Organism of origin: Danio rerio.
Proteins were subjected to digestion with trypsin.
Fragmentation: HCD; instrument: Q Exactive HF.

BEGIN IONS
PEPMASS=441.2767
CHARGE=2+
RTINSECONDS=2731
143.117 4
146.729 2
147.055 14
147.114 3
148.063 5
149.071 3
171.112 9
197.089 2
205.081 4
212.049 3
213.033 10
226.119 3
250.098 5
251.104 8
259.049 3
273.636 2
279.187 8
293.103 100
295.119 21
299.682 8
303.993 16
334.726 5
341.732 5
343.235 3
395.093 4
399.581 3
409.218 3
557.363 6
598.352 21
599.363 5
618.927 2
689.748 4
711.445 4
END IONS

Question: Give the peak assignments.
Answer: {"598.35": "y6", "171.11": "b2", "299.68": "y6^2+", "143.12": "a2", "711.45": "y7", "147.11": "y1", "343.24": "y3"}

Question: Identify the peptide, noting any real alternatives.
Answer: {"VALPASPVK": "95%"}

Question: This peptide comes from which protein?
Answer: Solute carrier family 2, facilitated glucose transporter member 5 (slc2a3a, A0A8M2B5Y7), residues 517 to 525.

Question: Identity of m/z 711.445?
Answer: Peak m/z 711.445 -> y7: the last 7 residues (LPASPVK), charge 1+.